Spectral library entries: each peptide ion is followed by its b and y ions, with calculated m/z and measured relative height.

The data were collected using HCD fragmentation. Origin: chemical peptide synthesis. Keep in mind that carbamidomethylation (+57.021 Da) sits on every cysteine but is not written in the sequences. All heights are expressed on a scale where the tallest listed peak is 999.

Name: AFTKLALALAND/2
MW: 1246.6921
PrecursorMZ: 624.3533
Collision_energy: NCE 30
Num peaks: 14
219.11 100 b2
248.09 679 y2
319.12 230 y3
408.75 90 b8²⁺
432.21 80 y4
465.29 70 b9²⁺
503.25 40 y5
561.34 110 b5
632.38 190 b6
745.46 300 b7
816.50 999 b8
929.58 330 b9
1000.62 180 b10
1029.59 60 y10

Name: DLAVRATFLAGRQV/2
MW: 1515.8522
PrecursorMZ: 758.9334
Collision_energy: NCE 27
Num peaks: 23
229.12 50 b2
246.14 20 y2
300.16 60 b3
399.22 20 b4
459.27 30 y4
530.30 30 y5
555.32 40 b5
559.83 10 y10²⁺
609.36 20 y11²⁺
626.36 20 b6
636.36 270 b12²⁺
643.39 20 y6
644.88 40 y12²⁺
700.39 80 b13²⁺
701.42 999 y13²⁺
727.41 20 b7
790.46 30 y7
874.48 30 b8
891.50 30 y8
962.54 60 y9
987.56 30 b9
1058.60 30 b10
1115.62 20 b11

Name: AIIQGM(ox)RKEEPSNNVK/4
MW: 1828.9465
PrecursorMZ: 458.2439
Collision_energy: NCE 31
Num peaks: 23
147.11 240 y1
185.13 230 b2
246.18 40 y2
329.68 100 y6²⁺
360.22 20 y3
458.72 90 y8²⁺
468.90 60 y12³⁺
474.27 50 y4
490.92 20 b13³⁺
511.59 240 y13³⁺
522.29 30 b9²⁺
549.28 999 y14³⁺
561.30 50 y5
586.81 20 b10²⁺
586.98 110 y15³⁺
600.82 20 y10²⁺
658.35 220 y6
702.85 430 y12²⁺
735.87 40 b13²⁺
766.88 260 y13²⁺
787.39 30 y7
823.42 10 y14²⁺
916.44 20 y8

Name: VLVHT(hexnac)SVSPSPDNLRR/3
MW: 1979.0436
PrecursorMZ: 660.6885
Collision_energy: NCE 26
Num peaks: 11
213.16 636 b2
279.68 415 y4²⁺
312.23 91 b3
449.29 246 b4
521.28 104 y9²⁺
570.81 104 y10²⁺
614.33 246 y11²⁺
654.35 78 b11²⁺
766.39 856 y12²⁺
834.92 999 y13²⁺
884.45 882 y14²⁺